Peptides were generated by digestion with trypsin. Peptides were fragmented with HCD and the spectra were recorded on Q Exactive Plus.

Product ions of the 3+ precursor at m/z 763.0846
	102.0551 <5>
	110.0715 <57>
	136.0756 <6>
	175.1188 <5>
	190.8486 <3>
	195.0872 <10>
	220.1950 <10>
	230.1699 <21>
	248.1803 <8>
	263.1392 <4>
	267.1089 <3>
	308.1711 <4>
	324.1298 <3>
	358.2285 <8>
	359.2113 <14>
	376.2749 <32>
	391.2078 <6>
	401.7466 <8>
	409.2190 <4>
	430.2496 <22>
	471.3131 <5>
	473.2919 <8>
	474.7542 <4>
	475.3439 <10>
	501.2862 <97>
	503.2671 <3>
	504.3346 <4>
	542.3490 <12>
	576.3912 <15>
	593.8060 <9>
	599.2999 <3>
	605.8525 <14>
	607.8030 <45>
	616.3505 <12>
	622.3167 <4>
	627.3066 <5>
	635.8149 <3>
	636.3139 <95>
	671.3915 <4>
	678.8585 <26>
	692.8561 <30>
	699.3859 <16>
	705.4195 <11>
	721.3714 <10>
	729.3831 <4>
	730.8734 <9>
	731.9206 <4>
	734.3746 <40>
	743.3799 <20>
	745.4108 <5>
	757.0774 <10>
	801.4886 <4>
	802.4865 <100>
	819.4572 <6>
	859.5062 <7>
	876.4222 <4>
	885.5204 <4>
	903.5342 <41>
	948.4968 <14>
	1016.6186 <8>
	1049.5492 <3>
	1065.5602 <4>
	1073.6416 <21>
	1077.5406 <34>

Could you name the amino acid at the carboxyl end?
That is lysine (K).

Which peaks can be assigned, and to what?
y5 at 802.4865; b9 2+ at 636.3139; imm(H) at 110.0715; b8 2+ at 607.8030; y6 at 903.5342; b11-H2O 2+ at 734.3746; b7 at 1077.5406; y1 at 376.2749; b10 2+ at 692.8561; tag ion at 230.1699; y8 at 1073.6416; b11 2+ at 743.3799; y3 at 576.3912; y9 2+ at 605.8525; b6 at 948.4968; b3 at 542.3490; b4 at 705.4195; internal HG at 195.0872; p-H2O 3+ at 757.0774; y2 at 475.3439; b1 at 358.2285; y5 2+ at 401.7466; y7 at 1016.6186; b5 at 819.4572; imm(Y) at 136.0756; b2 at 471.3131; b9-H2O 2+ at 627.3066; imm(E) at 102.0551; internal HGI at 308.1711; internal HGIT at 409.2190; y6-H2O at 885.5204; internal EH at 267.1089; a7 at 1049.5492; internal EHG at 324.1298

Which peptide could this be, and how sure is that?
(+229.16)-QLAYNEEHGITPETVK(+229.16)
Estimated confidence: 0.99
Lower-ranked matches: none

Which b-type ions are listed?
b1, b2, b3, b4, b5, b6, b7, b8, b9, b10 and b11.

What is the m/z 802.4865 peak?
Assignment for m/z 802.4865: y5, i.e. the last 5 residues (PETVK), charge 1+.